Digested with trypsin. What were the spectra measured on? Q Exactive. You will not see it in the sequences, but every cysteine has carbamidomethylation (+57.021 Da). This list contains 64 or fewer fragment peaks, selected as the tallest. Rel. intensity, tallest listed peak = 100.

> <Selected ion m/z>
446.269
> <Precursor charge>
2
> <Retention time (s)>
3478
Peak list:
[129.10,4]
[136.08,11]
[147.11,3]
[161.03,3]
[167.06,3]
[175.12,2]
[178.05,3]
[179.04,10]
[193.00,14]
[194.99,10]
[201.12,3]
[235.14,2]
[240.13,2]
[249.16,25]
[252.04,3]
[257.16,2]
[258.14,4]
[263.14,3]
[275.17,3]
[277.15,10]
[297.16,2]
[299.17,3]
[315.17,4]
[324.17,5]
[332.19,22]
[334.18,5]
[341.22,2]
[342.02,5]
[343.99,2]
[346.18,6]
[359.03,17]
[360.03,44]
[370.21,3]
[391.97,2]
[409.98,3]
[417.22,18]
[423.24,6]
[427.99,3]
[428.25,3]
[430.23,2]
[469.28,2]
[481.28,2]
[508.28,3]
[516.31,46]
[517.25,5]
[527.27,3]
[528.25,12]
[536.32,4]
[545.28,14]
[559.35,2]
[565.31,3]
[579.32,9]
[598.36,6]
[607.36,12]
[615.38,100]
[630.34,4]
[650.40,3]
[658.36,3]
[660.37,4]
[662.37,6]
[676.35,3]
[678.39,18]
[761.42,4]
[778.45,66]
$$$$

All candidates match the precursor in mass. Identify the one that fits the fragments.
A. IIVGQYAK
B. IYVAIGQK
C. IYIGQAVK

B. Count of matched b and y ions: 2 for A, 7 for B and 4 for C.

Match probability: 99%
Matched peaks:
- y1-H2O+, 129.10
- Y immonium, 136.08
- y1+, 147.11
- int. YV-CO, 235.14
- a2+, 249.16
- y2-H2O+, 257.16
- y2-NH3+, 258.14
- int. YV, 263.14
- y2+, 275.17
- b2+, 277.15
- int. IGQ, 299.17
- y3-NH3+, 315.17
- y3+, 332.19
- int. YVA, 334.18
- int. VAIG, 341.22
- int. AIGQ, 370.21
- y4-NH3+, 428.25
- y5+, 516.31
- y6-NH3+, 598.36
- y6+, 615.38
- y7-NH3+, 761.42
- y7+, 778.45